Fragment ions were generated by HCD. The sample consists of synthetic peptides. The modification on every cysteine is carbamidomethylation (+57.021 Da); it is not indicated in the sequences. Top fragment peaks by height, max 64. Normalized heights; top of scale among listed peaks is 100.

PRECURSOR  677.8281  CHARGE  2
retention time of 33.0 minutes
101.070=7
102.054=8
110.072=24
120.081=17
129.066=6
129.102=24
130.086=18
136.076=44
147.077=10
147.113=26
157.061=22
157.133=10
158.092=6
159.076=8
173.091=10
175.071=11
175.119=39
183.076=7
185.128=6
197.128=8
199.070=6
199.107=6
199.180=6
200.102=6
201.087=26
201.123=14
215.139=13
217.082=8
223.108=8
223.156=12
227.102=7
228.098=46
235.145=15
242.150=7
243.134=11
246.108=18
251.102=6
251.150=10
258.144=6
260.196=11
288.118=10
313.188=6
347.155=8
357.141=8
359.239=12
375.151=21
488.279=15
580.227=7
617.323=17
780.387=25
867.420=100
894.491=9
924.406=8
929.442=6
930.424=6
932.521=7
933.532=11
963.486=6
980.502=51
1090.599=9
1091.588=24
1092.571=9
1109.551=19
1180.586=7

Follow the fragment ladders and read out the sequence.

Converting the precursor at m/z 677.8281 (2+) to neutral mass gives 1353.642 Da.

y series, read from the C-terminus, beginning at water plus a proton (19.018):
y1 175.119: +156.101 = R
y3 359.239: +184.120 = a gap that may be A + L/I (this step gives no order)
y4 488.279: +129.040 = E
y5 617.323: +129.044 = E
y6 780.387: +163.064 = Y
y7 867.420: +87.033 = S
y8 980.502: +113.082 = L/I
y9 1109.551: +129.049 = E
y10 1180.586: +71.035 = A
Step from the final y ion to the whole peptide (MH+): 174.06 = maybe S + S

The b series goes from the N-terminus, and its starting value is a proton (1.007):
b2 175.071: +174.064 = maybe S + S
b3 246.108: +71.037 = A
b4 375.151: +129.043 = E

Partial sequence: (174.064 Da)AELSYEE(184.120 Da)R. Each L may be isoleucine.

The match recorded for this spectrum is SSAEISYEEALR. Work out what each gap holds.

- SS: calculated 174.064, observed 174.064
- AL: calculated 184.121, observed 184.120
Its calculated mass is 1353.641 Da, and the precursor gives 1353.642.

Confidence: 99%
Annotated peaks: 102.05 = immonium E, 136.08 = immonium Y, 147.08 = a2, 157.06 = b2-H2O, 157.13 = internal-AL-CO, 158.09 = y1-NH3, 159.08 = internal-SA, 173.09 = internal-AE-CO, 175.07 = b2, 175.12 = y1, 183.08 = internal-AE-H2O, 185.13 = internal-AL, 201.09 = internal-AE, 201.12 = internal-IS, 215.14 = internal-EI-CO, 223.11 = internal-SY-CO, 228.10 = b3-H2O, 243.13 = internal-EI, 246.11 = b3, 251.10 = internal-SY, 288.12 = internal-SAE, 347.16 = a4, 357.14 = b4-H2O, 359.24 = y3, 375.15 = b4, 488.28 = y4, 617.32 = y5, 780.39 = y6, 867.42 = y7, 963.49 = y8-NH3, 980.50 = y8, 1109.55 = y9, 1180.59 = y10